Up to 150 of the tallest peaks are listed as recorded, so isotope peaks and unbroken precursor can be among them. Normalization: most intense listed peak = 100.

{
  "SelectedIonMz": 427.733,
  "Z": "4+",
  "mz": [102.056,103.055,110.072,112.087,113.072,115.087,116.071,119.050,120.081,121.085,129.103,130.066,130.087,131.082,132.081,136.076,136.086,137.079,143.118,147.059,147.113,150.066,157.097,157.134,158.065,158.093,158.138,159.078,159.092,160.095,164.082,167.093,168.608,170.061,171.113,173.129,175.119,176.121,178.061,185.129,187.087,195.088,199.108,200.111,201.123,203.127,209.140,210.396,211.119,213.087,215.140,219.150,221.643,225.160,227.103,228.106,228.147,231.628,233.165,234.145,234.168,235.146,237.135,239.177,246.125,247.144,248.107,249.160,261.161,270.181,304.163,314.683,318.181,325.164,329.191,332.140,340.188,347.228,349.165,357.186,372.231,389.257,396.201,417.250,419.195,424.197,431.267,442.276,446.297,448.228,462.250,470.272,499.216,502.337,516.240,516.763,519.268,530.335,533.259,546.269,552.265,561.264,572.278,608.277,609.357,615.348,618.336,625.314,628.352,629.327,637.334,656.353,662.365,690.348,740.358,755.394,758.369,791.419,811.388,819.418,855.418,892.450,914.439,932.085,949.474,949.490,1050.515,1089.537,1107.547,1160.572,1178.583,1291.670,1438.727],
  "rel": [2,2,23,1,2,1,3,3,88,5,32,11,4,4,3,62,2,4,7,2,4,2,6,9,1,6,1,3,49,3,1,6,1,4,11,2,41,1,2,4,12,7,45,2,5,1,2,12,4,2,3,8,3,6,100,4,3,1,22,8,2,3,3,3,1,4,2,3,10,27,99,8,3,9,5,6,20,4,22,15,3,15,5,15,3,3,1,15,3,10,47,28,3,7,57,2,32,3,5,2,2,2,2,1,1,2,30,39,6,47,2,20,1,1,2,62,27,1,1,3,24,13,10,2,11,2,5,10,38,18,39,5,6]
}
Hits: {"LGVFLAGTGHHVASWR": "99%"}
Monoisotopic mass: 1706.9005 Da
Intensity explained: 36%
Cleavages seen: 13 of 15
Protein match: N-acetyl-S-(2-succino)cysteine monooxygenase (scmK, P54950)
Location: 10-25
Taxon: Bacillus subtilis
Neutral mass: 1706.903 Da
Fragment annotation:
175.119: y1+ +R
448.228: y3+ +SW
519.268: y4+ +A
618.336: y5+ +V
755.394: y6+ +H
892.450: y7+ +H
949.474: y8+ +G
1050.515: y9+ +T
1107.547: y10+ +G
1178.583: y11+ +A
1291.670: y12+ +L
1438.727: y13+ +F
171.113: b2+ +LG
270.181: b3+ +V
417.250: b4+ +F
530.335: b5+ +L
158.093: y1-NH3+
516.763: y9-H2O++
1089.537: y10-H2O+
1160.572: y11-H2O+
637.334: y12-H2O++
143.118: a2+
389.257: a4+
502.337: a5+
431.267: int. VFLA
110.072: imm(H)
112.087: imm(R-NH3)
120.081: imm(F)
159.092: imm(W)
121.085: imm(F) isotope
160.095: imm(W) isotope
176.121: y1+ isotope

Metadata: Origin (species): Bacillus subtilis subsp. subtilis str. 168. Experimental condition: strain: 168. Protein digestion was performed with trypsin. The peptides were measured on Q Exactive.